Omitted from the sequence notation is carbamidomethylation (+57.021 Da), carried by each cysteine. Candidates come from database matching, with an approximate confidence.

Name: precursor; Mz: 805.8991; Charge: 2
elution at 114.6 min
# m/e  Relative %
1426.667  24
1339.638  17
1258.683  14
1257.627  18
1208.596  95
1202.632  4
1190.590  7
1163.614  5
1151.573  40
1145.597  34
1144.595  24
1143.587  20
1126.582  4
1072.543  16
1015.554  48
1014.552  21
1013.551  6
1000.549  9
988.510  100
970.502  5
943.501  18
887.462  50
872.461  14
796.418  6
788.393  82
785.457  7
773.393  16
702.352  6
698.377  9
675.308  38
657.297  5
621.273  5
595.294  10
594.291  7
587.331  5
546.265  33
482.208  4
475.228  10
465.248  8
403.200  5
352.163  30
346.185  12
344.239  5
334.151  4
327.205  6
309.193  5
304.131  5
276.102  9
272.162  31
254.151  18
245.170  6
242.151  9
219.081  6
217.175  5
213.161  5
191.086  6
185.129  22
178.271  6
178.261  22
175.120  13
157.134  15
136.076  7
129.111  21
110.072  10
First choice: LASMGYTVLEAENGR (0.99)
Elemental formula: C68H111N19O24S; Monoisotopic mass: 1609.7770 Da; Precursor error: +4.1 ppm; Intensity explained: 58%; Backbone bonds with an ion: 12 of 14; Species: Rhizobium etli; Observed mass: 1609.784 Da
Annotated peaks:
- 175.120: y1 +R
- 346.185: y3 +NG
- 475.228: y4 +E
- 546.265: y5 +A
- 675.308: y6 +E
- 788.393: y7 +L
- 887.462: y8 +V
- 988.510: y9 +T
- 1151.573: y10 +Y
- 1208.596: y11 +G
- 1339.638: y12 +M
- 1426.667: y13 +S
- 185.129: b2 +LA
- 272.162: b3 +S
- 403.200: b4 +M
- 657.297: y6-H2O
- 970.502: y9-H2O
- 1190.590: y11-H2O
- 254.151: b3-H2O
- 157.134: a2
- 191.086: internal SM-CO
- 213.161: internal VL
- 219.081: internal SM
- 276.102: internal SMG
- 136.076: imm(Y)
Another precursor seems to contribute: ALGLNAEAVADAQAAAR (2+, m/z 806.43): b3 242.151, y6 587.331, y7 702.352, y8 773.393, y9 872.461, y10 943.501, y11 1072.543, y12 1143.587, y13 1257.627

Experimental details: Source organism: Rhizobium etli CFN 42. Peptides were produced with trypsin as the protease. Precursors were fragmented using HCD; instrument: LTQ.